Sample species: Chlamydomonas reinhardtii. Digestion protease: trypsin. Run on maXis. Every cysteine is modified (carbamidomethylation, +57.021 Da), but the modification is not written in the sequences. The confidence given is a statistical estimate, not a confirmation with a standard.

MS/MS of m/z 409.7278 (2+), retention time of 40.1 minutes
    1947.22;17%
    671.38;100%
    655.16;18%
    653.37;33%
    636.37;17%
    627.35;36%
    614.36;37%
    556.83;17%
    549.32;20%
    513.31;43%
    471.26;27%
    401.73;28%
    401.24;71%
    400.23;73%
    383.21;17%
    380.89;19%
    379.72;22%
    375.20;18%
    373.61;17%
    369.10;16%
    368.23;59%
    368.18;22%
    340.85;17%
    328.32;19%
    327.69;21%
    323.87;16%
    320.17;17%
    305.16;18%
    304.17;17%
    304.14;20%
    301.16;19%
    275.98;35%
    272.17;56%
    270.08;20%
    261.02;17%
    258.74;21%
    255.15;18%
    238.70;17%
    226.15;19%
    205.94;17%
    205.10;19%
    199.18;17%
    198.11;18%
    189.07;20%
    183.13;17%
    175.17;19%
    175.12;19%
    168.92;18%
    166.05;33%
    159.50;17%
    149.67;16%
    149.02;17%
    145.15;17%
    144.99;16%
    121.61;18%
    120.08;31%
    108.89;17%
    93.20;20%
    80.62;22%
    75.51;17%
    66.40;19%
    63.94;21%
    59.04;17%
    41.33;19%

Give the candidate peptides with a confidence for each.
FGTLQPR
Assignment confidence: 99%

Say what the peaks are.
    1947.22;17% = none
    671.38;100% = y6
    655.16;18% = none
    653.37;33% = y6-H2O
    636.37;17% = none
    627.35;36% = none
    614.36;37% = y5
    556.83;17% = none
    549.32;20% = none
    513.31;43% = y4
    471.26;27% = none
    401.73;28% = none
    401.24;71% = none
    400.23;73% = y3
    383.21;17% = y3-NH3
    380.89;19% = none
    379.72;22% = none
    375.20;18% = none
    373.61;17% = none
    369.10;16% = none
    368.23;59% = none
    368.18;22% = none
    340.85;17% = none
    328.32;19% = none
    327.69;21% = y6-NH3++
    323.87;16% = none
    320.17;17% = none
    305.16;18% = none
    304.17;17% = none
    304.14;20% = none
    301.16;19% = none
    275.98;35% = none
    272.17;56% = y2
    270.08;20% = none
    261.02;17% = none
    258.74;21% = none
    255.15;18% = y2-NH3
    238.70;17% = none
    226.15;19% = none
    205.94;17% = none
    205.10;19% = b2
    199.18;17% = none
    198.11;18% = none
    189.07;20% = none
    183.13;17% = none
    175.17;19% = none
    175.12;19% = y1
    168.92;18% = none
    166.05;33% = none
    159.50;17% = none
    149.67;16% = none
    149.02;17% = none
    145.15;17% = none
    144.99;16% = none
    121.61;18% = none
    120.08;31% = imm F
    108.89;17% = none
    93.20;20% = none
    80.62;22% = none
    75.51;17% = none
    66.40;19% = none
    63.94;21% = none
    59.04;17% = none
    41.33;19% = none